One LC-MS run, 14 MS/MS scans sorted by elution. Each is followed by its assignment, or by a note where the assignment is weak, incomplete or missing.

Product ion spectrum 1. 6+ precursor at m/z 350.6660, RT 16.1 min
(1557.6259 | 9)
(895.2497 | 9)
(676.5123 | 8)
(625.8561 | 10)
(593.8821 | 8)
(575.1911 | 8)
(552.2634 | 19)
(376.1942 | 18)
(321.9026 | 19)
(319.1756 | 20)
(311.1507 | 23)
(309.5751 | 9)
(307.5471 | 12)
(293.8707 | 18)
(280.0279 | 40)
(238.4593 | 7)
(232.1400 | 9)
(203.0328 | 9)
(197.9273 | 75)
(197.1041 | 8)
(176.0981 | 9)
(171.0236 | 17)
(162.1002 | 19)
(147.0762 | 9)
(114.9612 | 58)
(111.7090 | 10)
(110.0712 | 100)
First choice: GRHGSGLGHSSSHGQHGSGSGR (weak)
Neutral mass: 2097.952 Da
Fragment annotation: imm(H) (110.0712), b3²⁺ (176.0981), b2-NH3 (197.1041), y2 (232.1400), y3 (319.1756), y4 (376.1942), b6 (552.2634)

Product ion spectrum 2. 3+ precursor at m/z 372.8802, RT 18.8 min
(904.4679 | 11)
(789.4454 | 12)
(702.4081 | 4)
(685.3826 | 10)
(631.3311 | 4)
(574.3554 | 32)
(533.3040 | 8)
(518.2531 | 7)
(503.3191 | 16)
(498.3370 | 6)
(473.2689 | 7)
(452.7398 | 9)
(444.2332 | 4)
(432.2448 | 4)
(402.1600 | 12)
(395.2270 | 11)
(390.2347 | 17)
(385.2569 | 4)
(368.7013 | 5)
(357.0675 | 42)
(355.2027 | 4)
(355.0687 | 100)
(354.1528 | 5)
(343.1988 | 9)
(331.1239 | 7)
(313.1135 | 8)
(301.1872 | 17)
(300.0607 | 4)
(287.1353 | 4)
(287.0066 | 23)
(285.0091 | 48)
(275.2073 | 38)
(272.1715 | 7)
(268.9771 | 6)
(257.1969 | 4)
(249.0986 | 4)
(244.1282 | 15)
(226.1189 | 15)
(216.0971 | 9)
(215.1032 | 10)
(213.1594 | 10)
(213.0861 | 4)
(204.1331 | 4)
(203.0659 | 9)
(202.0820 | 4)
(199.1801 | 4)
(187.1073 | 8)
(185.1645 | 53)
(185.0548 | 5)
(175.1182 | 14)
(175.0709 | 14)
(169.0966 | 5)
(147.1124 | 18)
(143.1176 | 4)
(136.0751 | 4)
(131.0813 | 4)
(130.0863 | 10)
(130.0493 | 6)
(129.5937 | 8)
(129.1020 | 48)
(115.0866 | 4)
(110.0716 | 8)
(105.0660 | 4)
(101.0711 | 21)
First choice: LVDSQAIDKK (very strong)
Modified residues: none | Cleavages seen: 8 of 9 | Neutral mass: 1115.619 Da
Fragment annotation: imm(Q) (101.0711), y1-H2O (129.1020), y2-NH3²⁺ (129.5937), y1-NH3 (130.0863), y1 (147.1124), a2 (185.1645), y3-NH3²⁺ (187.1073), b2 (213.1594), y2-H2O (257.1969), y2 (275.2073), int. SQA (287.1353), int. DSQ-H2O (313.1135), int. DSQ (331.1239), y6-NH3²⁺ (343.1988), y3 (390.2347), y7²⁺ (395.2270), int. DSQA (402.1600), y8²⁺ (452.7398), y4 (503.3191), y5 (574.3554), y6-NH3 (685.3826), y6 (702.4081), y7 (789.4454), y8 (904.4679)

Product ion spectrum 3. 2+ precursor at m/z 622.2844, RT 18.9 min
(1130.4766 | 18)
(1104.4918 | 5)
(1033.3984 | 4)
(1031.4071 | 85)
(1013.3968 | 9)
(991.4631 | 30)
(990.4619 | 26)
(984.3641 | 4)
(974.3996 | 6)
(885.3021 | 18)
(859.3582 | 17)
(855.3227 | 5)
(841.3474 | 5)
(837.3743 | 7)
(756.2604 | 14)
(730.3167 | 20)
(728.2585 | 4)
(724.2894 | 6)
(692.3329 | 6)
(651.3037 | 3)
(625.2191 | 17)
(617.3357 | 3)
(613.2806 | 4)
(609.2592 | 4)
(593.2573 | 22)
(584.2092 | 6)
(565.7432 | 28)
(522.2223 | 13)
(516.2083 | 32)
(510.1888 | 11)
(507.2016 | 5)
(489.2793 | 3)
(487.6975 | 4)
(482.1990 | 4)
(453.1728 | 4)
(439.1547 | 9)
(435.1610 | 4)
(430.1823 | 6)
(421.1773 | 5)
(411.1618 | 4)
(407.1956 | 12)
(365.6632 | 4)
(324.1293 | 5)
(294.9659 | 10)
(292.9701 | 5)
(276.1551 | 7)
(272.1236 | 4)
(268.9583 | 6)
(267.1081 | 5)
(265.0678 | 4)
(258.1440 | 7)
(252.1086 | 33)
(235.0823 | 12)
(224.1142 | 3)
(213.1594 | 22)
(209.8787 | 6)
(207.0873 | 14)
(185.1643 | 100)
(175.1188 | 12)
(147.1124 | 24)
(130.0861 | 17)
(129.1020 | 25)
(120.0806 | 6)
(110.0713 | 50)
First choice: IVGDEHADMEK (very strong)
Modified residues: none | Cleavages seen: 10 of 10 | Neutral mass: 1242.554 Da
Fragment annotation: imm(H) (110.0713), y1-H2O (129.1020), y1-NH3 (130.0861), y1 (147.1124), a2 (185.1643), b2 (213.1594), y2-H2O (258.1440), int. EH (267.1081), int. VGD (272.1236), y2 (276.1551), int. HAD (324.1293), y6²⁺ (365.6632), y3 (407.1956), y7-H2O²⁺ (421.1773), y7²⁺ (430.1823), int. GDEH (439.1547), int. DEHA (453.1728), y8²⁺ (487.6975), y9-H2O²⁺ (507.2016), y9²⁺ (516.2083), y4 (522.2223), y10²⁺ (565.7432), y5 (593.2573), precursor-H2O²⁺ (613.2806), b6 (651.3037), y6 (730.3167), b8 (837.3743), y7-H2O (841.3474), y7 (859.3582), y9-H2O (1013.3968), y9 (1031.4071), y10 (1130.4766)

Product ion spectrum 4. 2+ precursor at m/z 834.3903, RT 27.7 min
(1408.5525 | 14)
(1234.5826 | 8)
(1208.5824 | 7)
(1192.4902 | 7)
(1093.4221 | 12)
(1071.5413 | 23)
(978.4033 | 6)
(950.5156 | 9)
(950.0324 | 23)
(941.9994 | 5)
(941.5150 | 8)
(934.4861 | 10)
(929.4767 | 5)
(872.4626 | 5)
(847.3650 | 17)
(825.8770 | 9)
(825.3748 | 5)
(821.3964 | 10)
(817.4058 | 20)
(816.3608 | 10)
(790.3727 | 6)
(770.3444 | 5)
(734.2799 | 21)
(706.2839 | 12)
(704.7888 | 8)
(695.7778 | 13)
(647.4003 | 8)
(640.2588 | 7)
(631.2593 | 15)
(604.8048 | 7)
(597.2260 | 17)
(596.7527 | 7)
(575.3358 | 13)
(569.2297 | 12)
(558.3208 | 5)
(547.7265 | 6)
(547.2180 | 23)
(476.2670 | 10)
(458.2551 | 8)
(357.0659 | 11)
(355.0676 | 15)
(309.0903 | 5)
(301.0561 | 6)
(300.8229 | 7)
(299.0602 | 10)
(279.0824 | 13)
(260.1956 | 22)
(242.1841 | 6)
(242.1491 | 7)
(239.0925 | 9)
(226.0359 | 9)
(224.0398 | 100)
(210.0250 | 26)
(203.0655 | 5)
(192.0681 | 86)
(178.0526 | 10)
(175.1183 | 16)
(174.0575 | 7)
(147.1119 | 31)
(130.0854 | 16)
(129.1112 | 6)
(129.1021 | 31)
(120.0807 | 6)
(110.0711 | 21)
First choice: SDEQHHIMDVSEIK (very strong)
Modified residues: none | Cleavages seen: 10 of 13 | Neutral mass: 1666.766 Da
Fragment annotation: imm(H) (110.0711), y1-H2O (129.1021), y1-NH3 (130.0854), y1 (147.1119), b2 (203.0655), y2-H2O (242.1841), y2 (260.1956), y4-H2O (458.2551), y4 (476.2670), b9²⁺ (547.2180), a5 (569.2297), y5 (575.3358), b10²⁺ (596.7527), b5 (597.2260), y10²⁺ (604.8048), b11-H2O²⁺ (631.2593), b12-H2O²⁺ (695.7778), b12²⁺ (704.7888), a6 (706.2839), b6 (734.2799), y7 (821.3964), precursor-H2O²⁺ (825.3748), precursor-NH3²⁺ (825.8770), b7 (847.3650), y8 (934.4861), b8 (978.4033), y9 (1071.5413), b9 (1093.4221), b10 (1192.4902)

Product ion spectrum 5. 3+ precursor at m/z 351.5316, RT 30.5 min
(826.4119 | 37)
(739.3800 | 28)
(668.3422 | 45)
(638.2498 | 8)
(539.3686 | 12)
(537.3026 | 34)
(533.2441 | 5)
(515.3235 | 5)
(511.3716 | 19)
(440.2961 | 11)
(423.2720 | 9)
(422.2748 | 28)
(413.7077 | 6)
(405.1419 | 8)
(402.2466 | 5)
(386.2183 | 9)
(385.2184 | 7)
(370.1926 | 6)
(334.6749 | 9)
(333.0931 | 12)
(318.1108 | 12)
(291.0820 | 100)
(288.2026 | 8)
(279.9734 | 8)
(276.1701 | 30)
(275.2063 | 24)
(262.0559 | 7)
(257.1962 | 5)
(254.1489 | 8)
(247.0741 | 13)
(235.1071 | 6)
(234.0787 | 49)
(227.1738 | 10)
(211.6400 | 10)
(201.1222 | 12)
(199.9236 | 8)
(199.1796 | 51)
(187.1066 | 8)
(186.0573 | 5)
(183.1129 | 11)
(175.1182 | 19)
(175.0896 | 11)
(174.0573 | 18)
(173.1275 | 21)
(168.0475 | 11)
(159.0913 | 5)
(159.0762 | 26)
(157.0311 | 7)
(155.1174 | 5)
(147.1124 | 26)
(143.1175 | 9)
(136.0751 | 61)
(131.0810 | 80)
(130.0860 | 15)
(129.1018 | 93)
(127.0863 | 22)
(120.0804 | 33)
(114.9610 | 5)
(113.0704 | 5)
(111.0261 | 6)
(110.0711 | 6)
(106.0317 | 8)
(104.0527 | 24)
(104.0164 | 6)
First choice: ILSAMDFKK (very strong)
Modified residues: none | Cleavages seen: 7 of 8 | Neutral mass: 1051.573 Da
Fragment annotation: imm(M) (104.0527), imm(F) (120.0804), y1-H2O (129.1018), y1-NH3 (130.0860), y1 (147.1124), a2 (199.1796), y3²⁺ (211.6400), b2 (227.1738), y2-H2O (257.1962), y2 (275.2063), int. AMD (318.1108), y5²⁺ (334.6749), y6²⁺ (370.1926), int. SAMD (405.1419), y7²⁺ (413.7077), y3 (422.2748), y4 (537.3026), y5 (668.3422), y6 (739.3800), y7 (826.4119)

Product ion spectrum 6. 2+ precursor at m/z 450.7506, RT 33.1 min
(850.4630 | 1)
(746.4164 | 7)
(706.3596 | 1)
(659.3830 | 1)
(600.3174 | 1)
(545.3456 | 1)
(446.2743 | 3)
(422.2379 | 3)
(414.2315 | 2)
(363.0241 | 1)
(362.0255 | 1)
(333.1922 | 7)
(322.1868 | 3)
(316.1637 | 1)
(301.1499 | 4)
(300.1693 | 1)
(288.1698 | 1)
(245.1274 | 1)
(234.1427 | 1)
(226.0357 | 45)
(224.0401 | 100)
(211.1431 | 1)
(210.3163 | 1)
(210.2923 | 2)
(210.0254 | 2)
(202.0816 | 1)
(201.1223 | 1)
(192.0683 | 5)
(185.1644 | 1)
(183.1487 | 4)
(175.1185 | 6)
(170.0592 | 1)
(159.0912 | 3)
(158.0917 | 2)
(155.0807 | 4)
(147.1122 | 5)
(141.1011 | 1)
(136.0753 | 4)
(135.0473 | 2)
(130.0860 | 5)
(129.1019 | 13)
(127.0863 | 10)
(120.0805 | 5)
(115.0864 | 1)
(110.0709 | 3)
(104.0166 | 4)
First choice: GPSNVLWK (very strong)
Modified residues: none | Cleavages seen: 7 of 7 | Neutral mass: 899.487 Da
Fragment annotation: a2 (127.0863), y1-H2O (129.1019), y1-NH3 (130.0860), y1 (147.1122), b2 (155.0807), imm(W) (159.0912), y2-NH3 (316.1637), y2 (333.1922), y7²⁺ (422.2379), y3 (446.2743), y4 (545.3456), y5 (659.3830), y6 (746.4164)

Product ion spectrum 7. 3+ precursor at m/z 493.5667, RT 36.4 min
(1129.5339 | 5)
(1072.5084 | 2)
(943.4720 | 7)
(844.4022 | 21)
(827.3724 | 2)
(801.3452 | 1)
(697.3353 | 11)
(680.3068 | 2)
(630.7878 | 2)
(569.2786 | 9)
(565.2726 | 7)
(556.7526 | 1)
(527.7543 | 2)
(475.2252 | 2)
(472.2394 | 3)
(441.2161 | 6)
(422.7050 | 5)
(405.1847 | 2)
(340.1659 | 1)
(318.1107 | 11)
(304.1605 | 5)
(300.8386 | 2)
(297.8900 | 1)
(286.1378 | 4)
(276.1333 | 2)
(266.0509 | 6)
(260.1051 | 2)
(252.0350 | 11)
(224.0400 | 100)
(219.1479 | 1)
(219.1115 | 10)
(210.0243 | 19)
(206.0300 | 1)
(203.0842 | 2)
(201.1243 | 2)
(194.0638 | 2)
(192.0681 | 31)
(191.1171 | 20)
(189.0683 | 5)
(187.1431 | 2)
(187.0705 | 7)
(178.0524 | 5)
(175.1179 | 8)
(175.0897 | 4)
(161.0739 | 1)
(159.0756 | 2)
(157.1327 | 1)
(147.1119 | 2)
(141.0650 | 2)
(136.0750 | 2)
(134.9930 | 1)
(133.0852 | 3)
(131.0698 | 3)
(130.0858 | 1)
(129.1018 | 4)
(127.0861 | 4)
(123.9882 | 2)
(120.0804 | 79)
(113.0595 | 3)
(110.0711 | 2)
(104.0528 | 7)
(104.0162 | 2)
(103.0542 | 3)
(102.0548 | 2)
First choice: FAMGEVFQQHER (very strong)
Modified residues: none | Cleavages seen: 10 of 11 | Neutral mass: 1477.678 Da
Fragment annotation: imm(E) (102.0548), imm(M) (104.0528), imm(H) (110.0711), imm(F) (120.0804), int. GE-CO (159.0756), int. MG-CO (161.0739), int. AM-CO (175.0897), y1 (175.1179), int. GE (187.0705), int. MG (189.0683), a2 (191.1171), int. AM (203.0842), b2 (219.1115), int. AMG (260.1051), y4-H2O²⁺ (276.1333), int. GEV (286.1378), y2 (304.1605), int. MGE (318.1107), y5-H2O²⁺ (340.1659), y6²⁺ (422.7050), y3 (441.2161), y7²⁺ (472.2394), y8-H2O²⁺ (527.7543), y9-NH3²⁺ (556.7526), y9²⁺ (565.2726), y4 (569.2786), y10²⁺ (630.7878), y5-NH3 (680.3068), y5 (697.3353), y6-NH3 (827.3724), y6 (844.4022), y7 (943.4720), y8 (1072.5084), y9 (1129.5339)

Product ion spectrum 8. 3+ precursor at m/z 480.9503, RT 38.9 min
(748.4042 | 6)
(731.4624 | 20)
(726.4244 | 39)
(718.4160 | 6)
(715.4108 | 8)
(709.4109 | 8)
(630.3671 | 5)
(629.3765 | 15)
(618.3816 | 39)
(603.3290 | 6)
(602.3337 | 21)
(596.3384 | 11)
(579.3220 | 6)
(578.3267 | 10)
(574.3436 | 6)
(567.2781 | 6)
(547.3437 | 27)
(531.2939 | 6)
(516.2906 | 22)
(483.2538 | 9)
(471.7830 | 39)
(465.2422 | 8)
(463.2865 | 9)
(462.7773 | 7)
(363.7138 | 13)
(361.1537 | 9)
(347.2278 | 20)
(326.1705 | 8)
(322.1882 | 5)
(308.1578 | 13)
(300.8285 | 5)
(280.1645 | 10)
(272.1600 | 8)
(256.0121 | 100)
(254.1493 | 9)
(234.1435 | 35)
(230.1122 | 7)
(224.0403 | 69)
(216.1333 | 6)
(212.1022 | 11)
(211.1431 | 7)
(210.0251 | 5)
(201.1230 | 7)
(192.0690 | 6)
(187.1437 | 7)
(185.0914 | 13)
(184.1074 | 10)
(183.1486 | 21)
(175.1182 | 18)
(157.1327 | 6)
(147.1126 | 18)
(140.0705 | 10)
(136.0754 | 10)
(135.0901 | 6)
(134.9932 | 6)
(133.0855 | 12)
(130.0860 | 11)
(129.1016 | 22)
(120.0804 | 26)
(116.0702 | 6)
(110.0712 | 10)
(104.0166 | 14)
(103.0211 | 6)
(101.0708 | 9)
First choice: KLTGMAIPLNNLR (very strong)
Modified residues: none | Cleavages seen: 6 of 12 | Neutral mass: 1439.829 Da
Fragment annotation: y1 (175.1182), y6²⁺ (363.7138), b9²⁺ (463.2865), y4 (516.2906), b5 (531.2939), b6 (602.3337), y5 (629.3765), y6-NH3 (709.4109), b7 (715.4108), y6 (726.4244)
Probably mixed in: QTLASILSK, charge 2, m/z 480.79; its peaks: y1 (147.1126), b2 (230.1122), y2 (234.1435), y3 (347.2278), y5 (547.3437), y6 (618.3816), y7 (731.4624)

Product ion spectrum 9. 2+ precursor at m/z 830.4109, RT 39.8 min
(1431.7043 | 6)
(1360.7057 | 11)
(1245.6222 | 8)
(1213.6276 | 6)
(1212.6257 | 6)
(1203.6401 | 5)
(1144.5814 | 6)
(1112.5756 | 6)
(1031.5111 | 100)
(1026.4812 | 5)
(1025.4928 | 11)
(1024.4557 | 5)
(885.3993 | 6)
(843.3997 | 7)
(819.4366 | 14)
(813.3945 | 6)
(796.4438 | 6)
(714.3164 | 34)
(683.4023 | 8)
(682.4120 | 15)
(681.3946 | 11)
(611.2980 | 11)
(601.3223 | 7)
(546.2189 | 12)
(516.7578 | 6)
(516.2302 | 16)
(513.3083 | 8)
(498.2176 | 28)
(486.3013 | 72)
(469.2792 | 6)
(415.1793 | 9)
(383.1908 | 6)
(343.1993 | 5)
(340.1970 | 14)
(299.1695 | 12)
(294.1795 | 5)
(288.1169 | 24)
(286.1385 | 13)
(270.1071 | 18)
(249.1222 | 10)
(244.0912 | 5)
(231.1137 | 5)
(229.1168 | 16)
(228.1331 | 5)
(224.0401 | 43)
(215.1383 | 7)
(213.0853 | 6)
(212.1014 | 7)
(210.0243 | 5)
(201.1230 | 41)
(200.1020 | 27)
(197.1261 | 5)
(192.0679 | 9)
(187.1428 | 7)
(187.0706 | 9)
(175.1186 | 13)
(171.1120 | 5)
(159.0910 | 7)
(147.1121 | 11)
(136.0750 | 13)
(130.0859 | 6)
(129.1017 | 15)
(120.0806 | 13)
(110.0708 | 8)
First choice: DIGETIPDAFDPNKK (very strong)
Modified residues: none | Cleavages seen: 9 of 14 | Neutral mass: 1658.807 Da
Fragment annotation: imm(F) (120.0806), y1-H2O (129.1017), y1-NH3 (130.0859), y1 (147.1121), int. IG (171.1120), int. GE (187.0706), int. TI-CO (187.1428), int. TI-H2O (197.1261), a2 (201.1230), int. PN (212.1014), int. PD (213.0853), int. TI (215.1383), b2 (229.1168), int. GET-H2O (270.1071), b3 (286.1385), int. GET (288.1169), int. PNK (340.1970), b4 (415.1793), y4-NH3 (469.2792), y4 (486.3013), b5-H2O (498.2176), b5 (516.2302), int. PDAFD (546.2189), y5 (601.3223), b6-H2O (611.2980), y7 (819.4366), y9 (1031.5111), y10 (1144.5814), y13 (1431.7043)

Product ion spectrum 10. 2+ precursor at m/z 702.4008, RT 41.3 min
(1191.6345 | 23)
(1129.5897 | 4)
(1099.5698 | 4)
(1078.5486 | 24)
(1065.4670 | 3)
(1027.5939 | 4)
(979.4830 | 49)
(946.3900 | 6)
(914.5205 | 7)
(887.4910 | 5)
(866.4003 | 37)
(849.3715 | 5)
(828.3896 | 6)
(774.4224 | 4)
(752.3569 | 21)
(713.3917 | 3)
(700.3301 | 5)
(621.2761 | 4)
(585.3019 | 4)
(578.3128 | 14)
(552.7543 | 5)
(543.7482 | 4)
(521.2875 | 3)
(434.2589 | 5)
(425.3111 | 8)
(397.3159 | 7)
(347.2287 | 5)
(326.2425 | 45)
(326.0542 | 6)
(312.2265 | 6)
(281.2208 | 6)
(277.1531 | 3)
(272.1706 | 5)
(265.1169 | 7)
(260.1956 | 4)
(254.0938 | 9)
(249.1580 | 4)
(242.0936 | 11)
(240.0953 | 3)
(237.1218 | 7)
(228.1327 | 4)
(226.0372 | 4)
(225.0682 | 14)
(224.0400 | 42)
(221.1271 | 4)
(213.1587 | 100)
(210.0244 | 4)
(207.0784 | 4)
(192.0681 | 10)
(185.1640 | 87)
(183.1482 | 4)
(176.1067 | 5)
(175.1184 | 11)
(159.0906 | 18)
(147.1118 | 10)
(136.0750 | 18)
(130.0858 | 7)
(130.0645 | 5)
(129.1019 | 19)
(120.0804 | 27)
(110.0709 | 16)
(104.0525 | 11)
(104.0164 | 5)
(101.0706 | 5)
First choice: LVLVLNC[+71.0371]GSSSLK (strong)
Neutral mass: 1402.787 Da
Fragment annotation: y1-H2O (129.1019), y1-NH3 (130.0858), y1 (147.1118), a2 (185.1640), b2 (213.1587), int. LN (228.1327), y2 (260.1956), int. VLV (312.2265), b3 (326.2425), y3 (347.2287), a4 (397.3159), b4 (425.3111), y4 (434.2589), y5 (521.2875), y6 (578.3128), y7 (752.3569), y8-NH3 (849.3715), y8 (866.4003), y9 (979.4830), y10 (1078.5486), y11 (1191.6345)

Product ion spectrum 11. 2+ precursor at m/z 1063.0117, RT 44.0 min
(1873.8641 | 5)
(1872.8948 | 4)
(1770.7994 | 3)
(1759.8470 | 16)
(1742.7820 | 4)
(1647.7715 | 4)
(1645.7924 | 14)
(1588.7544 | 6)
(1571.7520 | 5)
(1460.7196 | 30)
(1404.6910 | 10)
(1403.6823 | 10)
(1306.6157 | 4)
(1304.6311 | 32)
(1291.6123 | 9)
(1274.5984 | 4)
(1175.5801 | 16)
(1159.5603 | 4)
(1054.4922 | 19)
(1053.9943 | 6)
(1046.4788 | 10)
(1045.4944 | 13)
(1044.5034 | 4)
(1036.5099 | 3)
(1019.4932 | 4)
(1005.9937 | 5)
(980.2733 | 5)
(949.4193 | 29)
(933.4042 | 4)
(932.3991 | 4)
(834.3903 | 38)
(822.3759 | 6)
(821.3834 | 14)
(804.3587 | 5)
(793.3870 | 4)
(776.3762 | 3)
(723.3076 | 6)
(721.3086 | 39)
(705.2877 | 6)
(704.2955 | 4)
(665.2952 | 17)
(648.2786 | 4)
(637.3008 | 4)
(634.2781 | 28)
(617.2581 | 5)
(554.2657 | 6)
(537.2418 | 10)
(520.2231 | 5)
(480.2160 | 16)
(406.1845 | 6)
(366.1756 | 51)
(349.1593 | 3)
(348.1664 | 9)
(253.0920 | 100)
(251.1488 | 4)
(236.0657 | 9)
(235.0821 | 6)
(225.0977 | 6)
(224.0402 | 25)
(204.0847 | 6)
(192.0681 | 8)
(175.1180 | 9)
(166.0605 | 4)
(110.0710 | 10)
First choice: DHLNGQGVEIIDISPMGC[+71.0371]R (strong)
Neutral mass: 2124.009 Da
Fragment annotation: imm(H) (110.0710), y1 (175.1180), a2 (225.0977), b2-H2O (235.0821), int. HL (251.1488), b2 (253.0920), b3-H2O (348.1664), y2 (349.1593), b3 (366.1756), y3 (406.1845), b4 (480.2160), b5 (537.2418), y5-NH3 (617.2581), y5 (634.2781), b12-H2O²⁺ (637.3008), b6-NH3 (648.2786), b6 (665.2952), b7-H2O (704.2955), b7-NH3 (705.2877), y6 (721.3086), a8 (793.3870), b8-NH3 (804.3587), b8 (821.3834), y7 (834.3903), y8-NH3 (932.3991), b9-NH3 (933.4042), y8 (949.4193), y9-H2O (1044.5034), b10-H2O (1045.4944), b10-NH3 (1046.4788), precursor-H2O²⁺ (1053.9943), precursor-NH3²⁺ (1054.4922), b11-NH3 (1159.5603), y10 (1175.5801), b12-NH3 (1274.5984), b12 (1291.6123), y11 (1304.6311), y12 (1403.6823), b13 (1404.6910), y13 (1460.7196), b15-NH3 (1571.7520), y14 (1588.7544), y15 (1645.7924), y16-NH3 (1742.7820), y16 (1759.8470), y17 (1872.8948)

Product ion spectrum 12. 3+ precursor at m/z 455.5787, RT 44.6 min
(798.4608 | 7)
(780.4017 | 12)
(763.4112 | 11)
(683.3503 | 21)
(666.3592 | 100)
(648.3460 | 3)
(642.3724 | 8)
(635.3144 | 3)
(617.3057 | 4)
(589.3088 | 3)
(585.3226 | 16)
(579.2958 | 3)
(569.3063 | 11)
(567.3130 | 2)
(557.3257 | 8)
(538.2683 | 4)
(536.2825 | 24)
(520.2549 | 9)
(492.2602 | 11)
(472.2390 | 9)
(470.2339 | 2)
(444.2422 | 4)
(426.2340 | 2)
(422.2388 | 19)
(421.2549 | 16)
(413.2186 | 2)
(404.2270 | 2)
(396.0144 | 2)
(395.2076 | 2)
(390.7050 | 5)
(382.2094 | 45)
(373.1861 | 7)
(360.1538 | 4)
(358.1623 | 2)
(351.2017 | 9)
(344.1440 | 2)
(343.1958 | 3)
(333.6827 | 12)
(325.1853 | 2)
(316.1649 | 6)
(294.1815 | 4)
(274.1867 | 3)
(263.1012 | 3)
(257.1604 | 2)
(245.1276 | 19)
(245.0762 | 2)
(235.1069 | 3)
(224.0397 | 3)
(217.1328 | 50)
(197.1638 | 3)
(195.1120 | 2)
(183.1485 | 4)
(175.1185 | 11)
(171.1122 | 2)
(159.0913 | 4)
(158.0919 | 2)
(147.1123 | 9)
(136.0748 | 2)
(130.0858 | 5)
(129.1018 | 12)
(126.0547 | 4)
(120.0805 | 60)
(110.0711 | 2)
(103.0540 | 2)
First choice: KVDEIPFDFVR (weak); KVDELPFDFVR (weak)
Mass alone cannot separate the I and L versions.
Neutral mass: 1363.714 Da
Fragment annotation, taking the likeliest candidate: imm(F) (120.0805), y1-NH3 (158.0919), y1 (175.1185), y2-NH3 (257.1604), y2 (274.1867), b3-H2O (325.1853), b3 (343.1958), int. VDE (344.1440), int. DEI (358.1623), int. PFD (360.1538), y6²⁺ (390.7050), y3-NH3 (404.2270), y3 (421.2549), a4 (444.2422), b4 (472.2390), y4 (536.2825), a5 (557.3257), b5-H2O (567.3130), b5 (585.3226), y5 (683.3503), y6 (780.4017)
Probably mixed in: FPPFAGFK, charge 2, m/z 455.74; its peaks: y1 (147.1123), b2 (245.1276), y2 (294.1815), y3 (351.2017), y4 (422.2388), y5 (569.3063), b6 (617.3057), y6 (666.3592), y7 (763.4112)

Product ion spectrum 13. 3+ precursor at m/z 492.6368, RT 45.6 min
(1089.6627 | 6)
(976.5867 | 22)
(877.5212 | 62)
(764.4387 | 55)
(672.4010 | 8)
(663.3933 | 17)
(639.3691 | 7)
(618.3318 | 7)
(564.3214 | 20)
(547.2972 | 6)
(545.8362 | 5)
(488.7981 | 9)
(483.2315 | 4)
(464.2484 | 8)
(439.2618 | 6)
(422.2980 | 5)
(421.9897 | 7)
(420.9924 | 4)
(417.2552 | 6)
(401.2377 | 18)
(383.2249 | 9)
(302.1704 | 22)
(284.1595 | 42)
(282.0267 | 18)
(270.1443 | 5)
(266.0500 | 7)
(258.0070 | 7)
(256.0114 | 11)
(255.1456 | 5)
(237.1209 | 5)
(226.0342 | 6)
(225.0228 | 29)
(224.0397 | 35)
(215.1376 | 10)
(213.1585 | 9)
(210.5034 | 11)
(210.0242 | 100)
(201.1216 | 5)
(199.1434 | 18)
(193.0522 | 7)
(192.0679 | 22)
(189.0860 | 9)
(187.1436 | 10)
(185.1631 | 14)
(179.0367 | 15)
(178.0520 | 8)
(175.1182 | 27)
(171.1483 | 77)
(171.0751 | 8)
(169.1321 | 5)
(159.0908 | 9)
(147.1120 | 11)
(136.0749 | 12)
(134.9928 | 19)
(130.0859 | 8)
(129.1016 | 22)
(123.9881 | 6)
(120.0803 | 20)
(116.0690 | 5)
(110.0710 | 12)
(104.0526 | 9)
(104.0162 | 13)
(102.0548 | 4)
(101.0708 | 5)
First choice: VVSTLVLTVFNKR (very strong)
Modified residues: none | Cleavages seen: 9 of 12 | Neutral mass: 1474.889 Da
Fragment annotation: imm(F) (120.0803), a2 (171.1483), y1 (175.1182), b2 (199.1434), int. STL-H2O (284.1595), int. STL (302.1704), int. VSTL (401.2377), y3 (417.2552), y7²⁺ (439.2618), y8²⁺ (488.7981), y4-NH3 (547.2972), y4 (564.3214), y5 (663.3933), y6 (764.4387), y7 (877.5212), y8 (976.5867), y9 (1089.6627)

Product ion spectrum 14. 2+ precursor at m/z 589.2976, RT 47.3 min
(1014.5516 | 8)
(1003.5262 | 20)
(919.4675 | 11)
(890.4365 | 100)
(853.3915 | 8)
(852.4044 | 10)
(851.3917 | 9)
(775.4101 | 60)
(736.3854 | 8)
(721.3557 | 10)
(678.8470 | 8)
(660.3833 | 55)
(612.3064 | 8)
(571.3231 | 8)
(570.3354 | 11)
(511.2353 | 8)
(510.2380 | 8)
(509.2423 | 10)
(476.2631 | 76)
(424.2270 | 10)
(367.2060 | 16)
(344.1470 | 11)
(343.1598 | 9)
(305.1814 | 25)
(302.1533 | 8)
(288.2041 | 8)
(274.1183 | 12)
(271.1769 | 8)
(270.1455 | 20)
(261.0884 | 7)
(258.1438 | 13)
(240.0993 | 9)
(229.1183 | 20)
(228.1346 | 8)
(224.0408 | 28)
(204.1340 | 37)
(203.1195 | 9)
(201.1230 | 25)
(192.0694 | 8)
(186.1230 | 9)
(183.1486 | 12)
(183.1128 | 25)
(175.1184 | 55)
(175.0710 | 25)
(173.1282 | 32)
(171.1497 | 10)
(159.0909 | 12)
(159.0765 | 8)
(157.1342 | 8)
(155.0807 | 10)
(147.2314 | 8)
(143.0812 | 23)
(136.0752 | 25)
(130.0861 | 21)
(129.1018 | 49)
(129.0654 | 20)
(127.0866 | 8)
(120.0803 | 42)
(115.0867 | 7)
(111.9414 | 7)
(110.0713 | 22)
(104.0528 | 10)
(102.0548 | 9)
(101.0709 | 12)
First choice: SSLDDAIGMLR (very strong)
Modified residues: none | Cleavages seen: 7 of 10 | Neutral mass: 1176.581 Da
Fragment annotation: imm(M) (104.0528), b2 (175.0710), y1 (175.1184), b3-H2O (270.1455), y2-NH3 (271.1769), y2 (288.2041), int. IGM (302.1533), int. LDD (344.1470), y4 (476.2631), y6 (660.3833), y7 (775.4101), y8 (890.4365), y9 (1003.5262)

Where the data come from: Proteolysis was carried out with trypsin. Mass spectrometer used: Q Exactive HF.